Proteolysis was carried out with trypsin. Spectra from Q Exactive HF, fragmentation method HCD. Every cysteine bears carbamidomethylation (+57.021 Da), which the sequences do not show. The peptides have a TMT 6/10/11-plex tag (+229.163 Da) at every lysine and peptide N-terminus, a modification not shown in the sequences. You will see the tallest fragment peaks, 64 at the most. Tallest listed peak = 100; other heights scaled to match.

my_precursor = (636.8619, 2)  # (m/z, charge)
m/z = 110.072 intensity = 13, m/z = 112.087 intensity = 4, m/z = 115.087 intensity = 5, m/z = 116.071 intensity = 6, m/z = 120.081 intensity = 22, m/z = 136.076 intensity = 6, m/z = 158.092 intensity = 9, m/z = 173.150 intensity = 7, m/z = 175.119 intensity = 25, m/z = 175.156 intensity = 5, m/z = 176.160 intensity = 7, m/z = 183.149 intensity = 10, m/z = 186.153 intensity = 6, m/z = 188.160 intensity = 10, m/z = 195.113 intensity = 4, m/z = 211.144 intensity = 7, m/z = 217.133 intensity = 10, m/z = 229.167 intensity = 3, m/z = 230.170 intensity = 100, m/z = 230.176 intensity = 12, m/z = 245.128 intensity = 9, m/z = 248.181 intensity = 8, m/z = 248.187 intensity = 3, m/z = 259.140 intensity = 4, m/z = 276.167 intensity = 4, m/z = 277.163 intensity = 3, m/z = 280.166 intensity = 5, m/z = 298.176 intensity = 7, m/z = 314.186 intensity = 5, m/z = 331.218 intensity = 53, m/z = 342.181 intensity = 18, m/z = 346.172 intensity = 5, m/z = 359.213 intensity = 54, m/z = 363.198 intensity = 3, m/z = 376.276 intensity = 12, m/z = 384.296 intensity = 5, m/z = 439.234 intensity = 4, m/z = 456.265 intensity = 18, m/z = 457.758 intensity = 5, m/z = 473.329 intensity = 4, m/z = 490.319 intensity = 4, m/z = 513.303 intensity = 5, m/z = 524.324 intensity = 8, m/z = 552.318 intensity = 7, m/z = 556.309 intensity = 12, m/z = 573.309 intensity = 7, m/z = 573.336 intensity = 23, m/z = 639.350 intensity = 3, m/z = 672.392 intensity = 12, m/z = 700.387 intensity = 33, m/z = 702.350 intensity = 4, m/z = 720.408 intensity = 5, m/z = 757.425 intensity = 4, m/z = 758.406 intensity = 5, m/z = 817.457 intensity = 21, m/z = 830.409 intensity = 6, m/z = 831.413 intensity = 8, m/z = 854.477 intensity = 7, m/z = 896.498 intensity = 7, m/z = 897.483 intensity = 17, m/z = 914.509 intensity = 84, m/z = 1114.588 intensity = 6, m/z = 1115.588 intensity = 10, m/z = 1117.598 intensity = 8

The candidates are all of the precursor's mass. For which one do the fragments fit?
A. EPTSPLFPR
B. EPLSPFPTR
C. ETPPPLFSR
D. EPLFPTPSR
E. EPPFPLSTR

E

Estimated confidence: very strong
Identified fragments: cleaved tag at 230.170; y8 at 914.509; b1 at 359.213; a1 at 331.218; b4 at 700.387; y1 at 175.119; y5 at 573.336; imm. F at 120.081; y7 at 817.457; PPF internal at 342.181; b2 at 456.265; y8-NH3 at 897.483; y5-NH3 at 556.309; a4 at 672.392; PL-CO internal at 183.149; PF-CO internal at 217.133; PF internal at 245.128; y1-NH3 at 158.092; y8-H2O at 896.498; PLS internal at 298.176; PL internal at 211.144; PPFPL internal at 552.318; y6 at 720.408; y3-NH3 at 346.172; y8++ at 457.758; PLS-H2O internal at 280.166; PPFP internal at 439.234; y2 at 276.167; PP internal at 195.113; y2-NH3 at 259.140; imm. R-NH3 at 112.087; y3 at 363.198; PPFPLS internal at 639.350